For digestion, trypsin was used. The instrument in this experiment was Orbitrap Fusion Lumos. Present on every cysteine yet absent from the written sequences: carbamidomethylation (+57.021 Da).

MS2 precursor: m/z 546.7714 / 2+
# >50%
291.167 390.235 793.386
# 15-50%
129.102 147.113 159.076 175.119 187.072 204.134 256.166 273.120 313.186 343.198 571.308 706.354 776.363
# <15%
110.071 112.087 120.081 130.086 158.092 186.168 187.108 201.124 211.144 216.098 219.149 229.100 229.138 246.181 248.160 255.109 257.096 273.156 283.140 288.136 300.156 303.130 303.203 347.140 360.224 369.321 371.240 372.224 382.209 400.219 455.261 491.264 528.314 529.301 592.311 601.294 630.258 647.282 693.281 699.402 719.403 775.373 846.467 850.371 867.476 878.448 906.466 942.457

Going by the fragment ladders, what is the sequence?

The 2+ precursor at m/z 546.7714 corresponds to a neutral mass of 1091.528 Da.

y ladder as read from the C-terminus, with water plus a proton (19.018) as the base:
y1 147.113: +128.095 = K
y2 246.181: +99.068 = V
y3 360.224: +114.043 = N
y4 491.264: +131.040 = M
y5 592.311: +101.047 = T
y6 706.354: +114.043 = N
y7 793.386: +87.032 = S
y8 906.466: +113.080 = L/I
Subtracting the last y ion from MH+: 186.07 = a gap, perhaps W, or A + D, or E + G

b series (read from the N-terminus; start 1.007, a proton):
b? 187.072: +186.065 = a gap, perhaps W, or A + D, or E + G
b? 300.156: +113.084 = L/I

Putting the steps together: [186.065]LSNTMNVK. This is not a full sequence. L is written for L/I.

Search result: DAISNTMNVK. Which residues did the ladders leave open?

186.065: DA, 186.064 by calculation
Calculated mass 1091.528 Da; observed 1091.528 Da.

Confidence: confident
Ion assignments:
y1-H2O: 129.102
y1-NH3: 130.086
y1: 147.113
a2: 159.076
b2: 187.072
y2: 246.181
b3: 300.156
SNT internal: 303.130
y3-NH3: 343.198
NTM internal: 347.140
y3: 360.224
y4: 491.264
y5: 592.311
y6: 706.354
y7-H2O: 775.373
y7-NH3: 776.363
y7: 793.386
y8: 906.466